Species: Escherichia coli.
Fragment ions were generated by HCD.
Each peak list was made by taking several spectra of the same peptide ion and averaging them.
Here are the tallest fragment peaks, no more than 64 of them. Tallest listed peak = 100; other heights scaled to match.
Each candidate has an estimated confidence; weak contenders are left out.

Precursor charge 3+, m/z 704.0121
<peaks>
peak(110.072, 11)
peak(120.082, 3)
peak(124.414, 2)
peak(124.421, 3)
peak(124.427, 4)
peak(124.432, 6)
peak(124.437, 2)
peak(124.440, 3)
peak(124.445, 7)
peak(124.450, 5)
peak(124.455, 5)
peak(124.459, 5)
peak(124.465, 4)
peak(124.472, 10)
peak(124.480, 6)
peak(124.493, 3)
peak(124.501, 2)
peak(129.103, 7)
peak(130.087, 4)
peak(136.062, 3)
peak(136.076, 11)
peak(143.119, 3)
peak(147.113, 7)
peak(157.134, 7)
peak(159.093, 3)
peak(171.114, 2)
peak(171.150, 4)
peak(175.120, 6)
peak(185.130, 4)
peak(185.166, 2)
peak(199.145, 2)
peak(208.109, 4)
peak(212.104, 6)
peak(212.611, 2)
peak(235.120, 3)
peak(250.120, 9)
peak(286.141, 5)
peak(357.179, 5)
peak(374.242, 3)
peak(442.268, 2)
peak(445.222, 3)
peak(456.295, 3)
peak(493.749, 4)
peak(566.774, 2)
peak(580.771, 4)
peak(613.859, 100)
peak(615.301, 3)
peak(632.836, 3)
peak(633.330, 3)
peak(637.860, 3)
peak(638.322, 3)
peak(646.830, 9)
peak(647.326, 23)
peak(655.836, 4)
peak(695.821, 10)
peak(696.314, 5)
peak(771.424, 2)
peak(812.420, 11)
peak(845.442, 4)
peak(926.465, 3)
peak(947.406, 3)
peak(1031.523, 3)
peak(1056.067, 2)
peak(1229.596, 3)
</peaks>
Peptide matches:
- LADGIVITPS[+79.9663]HNPPEDGGIK (85%)
PTMs: phosphorylation on S10
Calculated monoisotopic mass: 2109.0144 Da
Backbone bonds with an ion: 6 of 19
Organism: Escherichia coli
Order not shown by the fragments: L1-A2, D3-G4, I5-H11, P13-D16, G17-I19
Fragment annotation: 812.42 (y8), 110.07 (H immonium), 157.13 (a2), 129.10 (y1-H2O), 147.11 (y1), 357.18 (b4), 185.13 (b2), 130.09 (y1-NH3), 374.24 (y4), 615.30 (y12-H3PO4(2+)), 1229.60 (y12-H3PO4), 926.47 (y9), 566.77 (y11-H3PO4(2+))